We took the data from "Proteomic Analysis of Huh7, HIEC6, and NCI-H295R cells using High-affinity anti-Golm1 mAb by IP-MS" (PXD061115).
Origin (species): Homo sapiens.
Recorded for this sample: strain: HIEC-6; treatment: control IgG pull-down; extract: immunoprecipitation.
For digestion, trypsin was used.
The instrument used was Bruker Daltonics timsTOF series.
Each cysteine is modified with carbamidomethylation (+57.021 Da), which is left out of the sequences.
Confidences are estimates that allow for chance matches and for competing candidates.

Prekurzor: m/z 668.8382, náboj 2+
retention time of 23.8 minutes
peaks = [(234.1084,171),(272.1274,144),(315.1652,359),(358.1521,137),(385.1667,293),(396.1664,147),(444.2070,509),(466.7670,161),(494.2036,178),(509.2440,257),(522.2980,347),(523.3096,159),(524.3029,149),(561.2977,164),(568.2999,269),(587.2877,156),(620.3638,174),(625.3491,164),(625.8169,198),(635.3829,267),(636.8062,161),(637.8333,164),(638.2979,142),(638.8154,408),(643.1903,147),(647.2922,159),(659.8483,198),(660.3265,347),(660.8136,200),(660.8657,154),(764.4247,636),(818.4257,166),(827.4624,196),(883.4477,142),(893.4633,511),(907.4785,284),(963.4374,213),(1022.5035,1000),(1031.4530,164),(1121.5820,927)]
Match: SQVEEELFSVR(+14.02) - fairly confident
Modifications: methylation on R11 | Elemental formula: C58H93N15O21 | Monoisotopic mass: 1335.6670 Da | Mass error: -3.9 ppm | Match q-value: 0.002 | Observed mass: 1335.662 Da
Fragment assignments: b3 315.1652; b4 444.2070; y4 522.2980; y9(2+) 561.2977; y5 635.3829; p-17(2+) 660.3265; y6 764.4247; y7 893.4633; y8 1022.5035; b9-18 1031.4530; y9 1121.5820